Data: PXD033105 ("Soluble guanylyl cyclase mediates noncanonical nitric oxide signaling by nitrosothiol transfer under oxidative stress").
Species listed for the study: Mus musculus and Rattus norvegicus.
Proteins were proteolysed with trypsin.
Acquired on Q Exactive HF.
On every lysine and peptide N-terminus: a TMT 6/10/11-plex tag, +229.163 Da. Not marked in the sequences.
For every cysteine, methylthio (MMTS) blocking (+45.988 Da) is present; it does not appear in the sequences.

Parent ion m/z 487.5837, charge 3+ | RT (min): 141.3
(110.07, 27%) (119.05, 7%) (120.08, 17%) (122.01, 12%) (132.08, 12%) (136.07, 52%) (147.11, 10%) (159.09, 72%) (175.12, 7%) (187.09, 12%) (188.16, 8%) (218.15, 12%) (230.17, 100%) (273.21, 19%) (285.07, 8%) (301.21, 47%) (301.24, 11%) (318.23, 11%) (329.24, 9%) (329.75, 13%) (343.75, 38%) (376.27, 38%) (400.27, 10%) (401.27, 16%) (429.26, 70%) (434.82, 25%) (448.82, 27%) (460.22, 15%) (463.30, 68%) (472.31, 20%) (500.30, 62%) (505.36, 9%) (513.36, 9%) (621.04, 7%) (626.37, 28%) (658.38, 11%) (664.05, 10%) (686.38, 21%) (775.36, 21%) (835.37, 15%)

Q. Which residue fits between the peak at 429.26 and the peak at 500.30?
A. The residue mass of alanine (A) is 71.04, which matches the gap of 71.04.

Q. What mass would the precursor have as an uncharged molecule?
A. 1459.729 Da, found by subtracting 1.00728 from the m/z and multiplying the difference by 3.

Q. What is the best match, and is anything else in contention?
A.
- AQAWCYSK [0.99]

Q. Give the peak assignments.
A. imm. Y (136.07); imm. W (159.09); intact tag (230.17); a1 (273.21); b1 (301.21); y1 (376.27); a2 (401.27); b2 (429.26); y2 (463.30); a3 (472.31); b3 (500.30); y3 (626.37); a4 (658.38); b4 (686.38); y4 (775.36); b5 (835.37)